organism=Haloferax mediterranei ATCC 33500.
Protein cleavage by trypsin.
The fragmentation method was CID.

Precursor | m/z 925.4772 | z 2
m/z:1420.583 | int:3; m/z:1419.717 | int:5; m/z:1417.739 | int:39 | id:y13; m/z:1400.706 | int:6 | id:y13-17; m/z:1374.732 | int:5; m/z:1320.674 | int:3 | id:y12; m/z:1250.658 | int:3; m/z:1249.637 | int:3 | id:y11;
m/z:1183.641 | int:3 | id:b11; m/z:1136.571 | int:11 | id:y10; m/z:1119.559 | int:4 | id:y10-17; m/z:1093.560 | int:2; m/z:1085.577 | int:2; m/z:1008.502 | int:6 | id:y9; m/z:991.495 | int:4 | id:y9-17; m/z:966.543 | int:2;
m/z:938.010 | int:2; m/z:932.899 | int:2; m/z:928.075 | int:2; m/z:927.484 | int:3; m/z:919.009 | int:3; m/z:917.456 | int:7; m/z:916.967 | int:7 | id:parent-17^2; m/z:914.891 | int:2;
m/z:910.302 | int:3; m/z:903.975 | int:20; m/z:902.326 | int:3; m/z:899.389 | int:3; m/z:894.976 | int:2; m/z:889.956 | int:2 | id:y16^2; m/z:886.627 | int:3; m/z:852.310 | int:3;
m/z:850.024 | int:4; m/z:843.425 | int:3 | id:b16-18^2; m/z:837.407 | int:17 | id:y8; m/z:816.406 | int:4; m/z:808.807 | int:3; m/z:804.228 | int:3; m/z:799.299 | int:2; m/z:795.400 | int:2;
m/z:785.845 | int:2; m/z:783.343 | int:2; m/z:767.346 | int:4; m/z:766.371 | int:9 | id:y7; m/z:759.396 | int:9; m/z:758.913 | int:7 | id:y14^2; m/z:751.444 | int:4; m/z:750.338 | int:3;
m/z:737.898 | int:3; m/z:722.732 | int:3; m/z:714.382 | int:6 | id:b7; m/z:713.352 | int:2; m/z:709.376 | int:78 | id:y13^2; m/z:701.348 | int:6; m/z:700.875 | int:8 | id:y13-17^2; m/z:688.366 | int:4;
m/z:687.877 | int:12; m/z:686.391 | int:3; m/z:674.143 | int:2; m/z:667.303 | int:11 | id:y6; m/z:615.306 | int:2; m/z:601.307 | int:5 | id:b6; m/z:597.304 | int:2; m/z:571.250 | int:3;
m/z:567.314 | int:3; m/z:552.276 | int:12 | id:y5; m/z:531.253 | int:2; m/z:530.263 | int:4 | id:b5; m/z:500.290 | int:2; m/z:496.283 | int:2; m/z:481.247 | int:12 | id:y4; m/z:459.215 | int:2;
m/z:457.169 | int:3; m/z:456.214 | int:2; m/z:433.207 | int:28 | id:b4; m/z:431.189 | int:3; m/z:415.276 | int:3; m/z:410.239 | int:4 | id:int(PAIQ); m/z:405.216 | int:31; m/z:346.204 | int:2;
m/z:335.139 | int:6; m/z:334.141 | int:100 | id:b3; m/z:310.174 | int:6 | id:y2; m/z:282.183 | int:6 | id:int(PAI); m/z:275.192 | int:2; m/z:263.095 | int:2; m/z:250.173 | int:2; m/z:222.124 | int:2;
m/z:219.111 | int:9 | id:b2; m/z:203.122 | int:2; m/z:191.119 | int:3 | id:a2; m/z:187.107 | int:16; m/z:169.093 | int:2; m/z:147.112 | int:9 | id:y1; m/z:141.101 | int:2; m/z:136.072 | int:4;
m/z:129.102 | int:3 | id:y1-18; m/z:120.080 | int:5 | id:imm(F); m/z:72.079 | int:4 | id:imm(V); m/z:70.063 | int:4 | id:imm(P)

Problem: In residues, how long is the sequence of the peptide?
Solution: 17 residues long.

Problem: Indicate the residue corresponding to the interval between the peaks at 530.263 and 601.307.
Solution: The gap is 71.044, which matches alanine (A), residue mass 71.037.

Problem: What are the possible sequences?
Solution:
  AFDVPAIQK[+43.0058]AVDAGNYK [fairly confident, 90%]

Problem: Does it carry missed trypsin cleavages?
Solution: Count: 0.

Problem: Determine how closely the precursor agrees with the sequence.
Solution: The error is +1.5 ppm relative to the theoretical m/z of 925.4758.

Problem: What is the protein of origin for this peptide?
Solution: Nitrous-oxide reductase (nosZ, I3R9L6), residues 314 to 330.

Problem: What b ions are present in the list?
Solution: b2, b3, b4, b5, b6, b7 and b11.